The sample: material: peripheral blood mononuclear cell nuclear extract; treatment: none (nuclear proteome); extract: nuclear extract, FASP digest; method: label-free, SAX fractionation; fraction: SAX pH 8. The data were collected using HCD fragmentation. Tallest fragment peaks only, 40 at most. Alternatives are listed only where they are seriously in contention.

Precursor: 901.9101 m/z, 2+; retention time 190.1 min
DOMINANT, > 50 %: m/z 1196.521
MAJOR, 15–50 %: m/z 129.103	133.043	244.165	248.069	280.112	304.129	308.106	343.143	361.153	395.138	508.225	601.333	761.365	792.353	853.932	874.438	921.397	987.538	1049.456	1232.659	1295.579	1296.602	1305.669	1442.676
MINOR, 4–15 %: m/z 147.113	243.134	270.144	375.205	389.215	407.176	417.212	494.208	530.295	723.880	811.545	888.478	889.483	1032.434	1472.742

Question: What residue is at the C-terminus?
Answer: The residue is lysine (K).

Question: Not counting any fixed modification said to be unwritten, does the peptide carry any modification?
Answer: Yes. Modification list: carbamidomethylation on C3.

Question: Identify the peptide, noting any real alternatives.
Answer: LSC(cam)FVFQENSSEMPK
How sure: 0.99

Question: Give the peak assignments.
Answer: 129.10 (y1-H2O); 133.04 (immonium C(cam)); 147.11 (y1); 244.17 (y2); 248.07 (internal SC(cam)); 280.11 (internal C(cam)F-CO); 308.11 (internal C(cam)F); 343.14 (b3-H2O); 361.15 (b3); 375.21 (y3); 395.14 (internal SC(cam)F); 407.18 (internal C(cam)FV); 494.21 (internal SC(cam)FV); 508.23 (b4); 792.35 (y7); 921.40 (y8); 1032.43 (y9-NH3); 1049.46 (y9); 1196.52 (y10); 1295.58 (y11); 1442.68 (y12)